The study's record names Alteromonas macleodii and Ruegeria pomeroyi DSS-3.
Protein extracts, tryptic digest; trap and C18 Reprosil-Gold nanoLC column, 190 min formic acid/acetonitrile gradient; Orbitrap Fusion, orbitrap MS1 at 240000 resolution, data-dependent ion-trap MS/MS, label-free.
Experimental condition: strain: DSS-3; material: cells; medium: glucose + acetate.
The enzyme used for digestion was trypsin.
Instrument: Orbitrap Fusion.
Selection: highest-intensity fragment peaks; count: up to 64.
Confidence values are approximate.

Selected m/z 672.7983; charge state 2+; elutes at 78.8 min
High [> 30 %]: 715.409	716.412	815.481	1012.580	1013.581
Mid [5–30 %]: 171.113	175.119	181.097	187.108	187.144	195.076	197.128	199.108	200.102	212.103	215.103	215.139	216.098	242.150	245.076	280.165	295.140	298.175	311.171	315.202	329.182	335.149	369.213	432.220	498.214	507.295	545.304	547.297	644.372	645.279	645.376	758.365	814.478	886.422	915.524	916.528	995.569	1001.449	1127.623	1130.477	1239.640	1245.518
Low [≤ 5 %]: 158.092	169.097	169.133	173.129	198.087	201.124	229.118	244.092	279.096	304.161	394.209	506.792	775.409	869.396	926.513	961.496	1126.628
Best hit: VDEDQLFYC(+57.02)R (confidence 0.90)
PTMs: carbamidomethylation on C9
Formula: C58H85N15O20S
Share of listed intensity explained: 14%
Bonds covered: 9 of 9
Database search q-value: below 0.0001
Measured neutral mass: 1343.582 Da
Order not fixed by the main ion series: none
Peak annotations:
m/z 175.119: y1
m/z 335.149: y2
m/z 498.214: y3
m/z 645.279: y4
m/z 758.365: y5
m/z 886.422: y6
m/z 1001.449: y7
m/z 1245.518: y9
m/z 215.103: b2
m/z 158.092: y1-17
m/z 869.396: y6-17
m/z 187.108: a2